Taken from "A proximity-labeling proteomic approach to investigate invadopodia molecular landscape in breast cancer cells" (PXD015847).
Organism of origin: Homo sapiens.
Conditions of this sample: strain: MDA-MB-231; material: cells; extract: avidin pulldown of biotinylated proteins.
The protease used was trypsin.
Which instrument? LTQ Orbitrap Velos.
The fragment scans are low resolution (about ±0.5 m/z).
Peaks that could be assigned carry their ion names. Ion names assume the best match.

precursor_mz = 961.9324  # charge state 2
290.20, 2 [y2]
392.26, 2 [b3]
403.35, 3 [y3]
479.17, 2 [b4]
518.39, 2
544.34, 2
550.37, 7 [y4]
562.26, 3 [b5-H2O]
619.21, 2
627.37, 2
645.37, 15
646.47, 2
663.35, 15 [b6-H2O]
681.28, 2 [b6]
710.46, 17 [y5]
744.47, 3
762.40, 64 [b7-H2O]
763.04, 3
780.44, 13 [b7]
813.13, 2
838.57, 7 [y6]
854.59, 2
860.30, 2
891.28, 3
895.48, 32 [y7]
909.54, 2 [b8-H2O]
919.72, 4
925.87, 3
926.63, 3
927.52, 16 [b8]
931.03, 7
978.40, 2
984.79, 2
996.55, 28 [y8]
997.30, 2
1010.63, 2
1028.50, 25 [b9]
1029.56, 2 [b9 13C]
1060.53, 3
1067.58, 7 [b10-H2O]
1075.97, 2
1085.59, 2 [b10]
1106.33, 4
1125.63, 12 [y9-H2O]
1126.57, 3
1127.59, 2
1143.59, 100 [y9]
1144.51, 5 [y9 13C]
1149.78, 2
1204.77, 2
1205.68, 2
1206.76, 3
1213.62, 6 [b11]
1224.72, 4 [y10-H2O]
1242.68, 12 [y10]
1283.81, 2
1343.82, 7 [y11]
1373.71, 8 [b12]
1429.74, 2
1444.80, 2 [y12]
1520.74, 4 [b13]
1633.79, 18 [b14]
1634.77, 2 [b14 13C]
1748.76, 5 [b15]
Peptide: (fo)-FSESTTVFTGQC(cam)FIDR
Confidence: 75%
Also possible: FS(fo)ESTTVFTGQC(cam)FIDR - 10%; other - 15%
Protein match: Avidin (AVD, P02701) | Neutral mass: 1921.850 Da